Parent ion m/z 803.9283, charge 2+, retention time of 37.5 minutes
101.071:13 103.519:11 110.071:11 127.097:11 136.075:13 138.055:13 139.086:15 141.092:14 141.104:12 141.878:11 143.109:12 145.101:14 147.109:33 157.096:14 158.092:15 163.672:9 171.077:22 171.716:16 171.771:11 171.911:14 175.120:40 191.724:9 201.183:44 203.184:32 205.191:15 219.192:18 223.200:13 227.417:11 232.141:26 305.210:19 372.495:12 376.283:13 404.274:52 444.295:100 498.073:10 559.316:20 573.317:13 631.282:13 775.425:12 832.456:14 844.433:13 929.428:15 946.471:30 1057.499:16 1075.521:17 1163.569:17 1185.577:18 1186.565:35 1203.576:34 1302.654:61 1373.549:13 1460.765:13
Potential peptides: {"(itraq8)-VQENC(cam)IDLVGR": "high, 99%"}
Mods: an iTRAQ 8-plex tag on the N-terminus and carbamidomethylation on C5; Molecular formula: C60[13C]7H115N20[15N]O22S; Bonds covered: 8 of 10; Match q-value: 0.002; Measured neutral mass: 1605.842 Da; Stretches of unproven order: C5-I6, L8-V9
Fragment assignments:
101.071	imm Q
157.096	internal-VG
158.092	y_1-NH3
175.120	y_1
232.141	y_2
376.283	a_1
404.274	b_1
444.295	y_4
559.316	y_5
775.425	b_4
946.471	y_8
1057.499	y_9-H2O
1075.521	y_9
1163.569	b_7
1185.577	y_10-H2O
1186.565	y_10-NH3
1203.576	y_10

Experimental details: The sample is from Capra hircus. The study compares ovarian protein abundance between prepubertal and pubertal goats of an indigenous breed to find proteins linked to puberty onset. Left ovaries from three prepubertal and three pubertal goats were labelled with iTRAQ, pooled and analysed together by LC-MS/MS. The sample: strain: Anhui white goat; material: ovary; itraq mix: prepubertal and pubertal ovaries. Digested with trypsin. Instrument = Q Exactive HF.